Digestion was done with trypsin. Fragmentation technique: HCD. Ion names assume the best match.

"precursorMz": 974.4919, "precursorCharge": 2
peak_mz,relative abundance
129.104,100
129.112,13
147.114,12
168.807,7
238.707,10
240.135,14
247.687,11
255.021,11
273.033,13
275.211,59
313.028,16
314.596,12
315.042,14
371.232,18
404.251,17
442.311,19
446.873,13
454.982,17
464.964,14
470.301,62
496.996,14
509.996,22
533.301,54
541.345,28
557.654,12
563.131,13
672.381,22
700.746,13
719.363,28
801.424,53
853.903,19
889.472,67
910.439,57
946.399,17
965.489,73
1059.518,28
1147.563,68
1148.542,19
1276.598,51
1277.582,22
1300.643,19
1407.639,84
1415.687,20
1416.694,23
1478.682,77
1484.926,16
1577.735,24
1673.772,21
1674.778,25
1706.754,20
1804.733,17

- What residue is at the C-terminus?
  Lysine, written K.

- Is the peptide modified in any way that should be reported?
  None.

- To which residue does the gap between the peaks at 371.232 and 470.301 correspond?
  With a residue mass of 99.068, valine (V) matches the gap of 99.069.

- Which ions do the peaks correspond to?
  129.104: y1-H2O
1407.639: y12
1478.682: y13
965.489: parent-H2O++
1147.563: y10
889.472: y8
470.301: b4
275.211: y2
910.439: y16++
533.301: y4
801.424: b7
1276.598: y11
719.363: y6
541.345: b5
1059.518: b9
1674.778: b15 M+1
1577.735: y14
1416.694: b13 M+1
672.381: b6
1673.772: b15
1415.687: b13
1300.643: b12
853.903: y15++
371.232: b3
404.251: y3
147.114: y1

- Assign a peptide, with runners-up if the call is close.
  KLEVAMEEEGLADEEKK - 0.99

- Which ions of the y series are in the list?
  y1, y2, y3, y4, y6, y8, y10, y11, y12, y13, y14, y15 and y16.

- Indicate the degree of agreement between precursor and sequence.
  Theoretical m/z = 974.4826, thus error = +9.5 ppm.

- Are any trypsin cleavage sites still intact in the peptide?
  2, namely after K1 and K16.